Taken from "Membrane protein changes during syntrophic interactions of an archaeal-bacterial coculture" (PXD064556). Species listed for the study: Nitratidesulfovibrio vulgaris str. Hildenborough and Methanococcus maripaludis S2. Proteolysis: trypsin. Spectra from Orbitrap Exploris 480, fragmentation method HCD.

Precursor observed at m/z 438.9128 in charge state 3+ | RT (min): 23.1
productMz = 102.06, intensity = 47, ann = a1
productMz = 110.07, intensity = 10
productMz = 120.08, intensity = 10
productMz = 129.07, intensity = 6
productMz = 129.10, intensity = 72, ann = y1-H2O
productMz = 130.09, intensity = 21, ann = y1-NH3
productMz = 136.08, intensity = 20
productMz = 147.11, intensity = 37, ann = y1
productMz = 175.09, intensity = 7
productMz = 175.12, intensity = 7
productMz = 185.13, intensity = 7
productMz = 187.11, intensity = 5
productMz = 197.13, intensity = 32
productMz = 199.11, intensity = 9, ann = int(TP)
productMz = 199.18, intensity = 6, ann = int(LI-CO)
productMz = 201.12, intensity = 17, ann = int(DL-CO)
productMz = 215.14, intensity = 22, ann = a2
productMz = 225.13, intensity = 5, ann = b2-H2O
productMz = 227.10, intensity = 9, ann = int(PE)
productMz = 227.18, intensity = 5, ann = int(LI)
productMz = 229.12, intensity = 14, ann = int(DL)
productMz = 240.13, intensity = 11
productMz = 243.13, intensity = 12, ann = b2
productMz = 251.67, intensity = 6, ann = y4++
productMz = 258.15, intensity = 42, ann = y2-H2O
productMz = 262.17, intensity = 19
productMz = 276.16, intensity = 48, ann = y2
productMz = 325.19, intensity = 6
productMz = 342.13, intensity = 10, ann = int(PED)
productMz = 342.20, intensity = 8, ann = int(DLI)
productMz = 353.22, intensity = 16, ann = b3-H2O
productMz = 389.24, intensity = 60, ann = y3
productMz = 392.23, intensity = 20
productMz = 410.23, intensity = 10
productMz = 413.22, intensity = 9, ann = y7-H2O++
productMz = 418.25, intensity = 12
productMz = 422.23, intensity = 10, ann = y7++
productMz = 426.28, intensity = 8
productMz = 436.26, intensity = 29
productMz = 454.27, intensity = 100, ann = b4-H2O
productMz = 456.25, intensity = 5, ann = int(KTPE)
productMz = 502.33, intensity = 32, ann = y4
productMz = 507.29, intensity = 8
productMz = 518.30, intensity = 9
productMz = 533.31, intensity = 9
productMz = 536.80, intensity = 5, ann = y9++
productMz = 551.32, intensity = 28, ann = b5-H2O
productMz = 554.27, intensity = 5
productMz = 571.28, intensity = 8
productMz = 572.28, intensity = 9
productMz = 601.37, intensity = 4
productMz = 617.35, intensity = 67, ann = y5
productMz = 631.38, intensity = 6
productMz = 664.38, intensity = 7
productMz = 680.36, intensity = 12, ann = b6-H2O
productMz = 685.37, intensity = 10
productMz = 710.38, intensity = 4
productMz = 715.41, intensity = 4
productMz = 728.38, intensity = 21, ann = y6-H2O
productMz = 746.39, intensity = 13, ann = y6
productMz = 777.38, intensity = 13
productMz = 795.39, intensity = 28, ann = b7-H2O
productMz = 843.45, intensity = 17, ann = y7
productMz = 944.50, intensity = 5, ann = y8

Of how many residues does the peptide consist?
Peptide length = 11 residues.

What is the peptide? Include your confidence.
EIKTPEDLIEK
Estimated probability: 0.99

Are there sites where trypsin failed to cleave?
Missed after K3; count 1.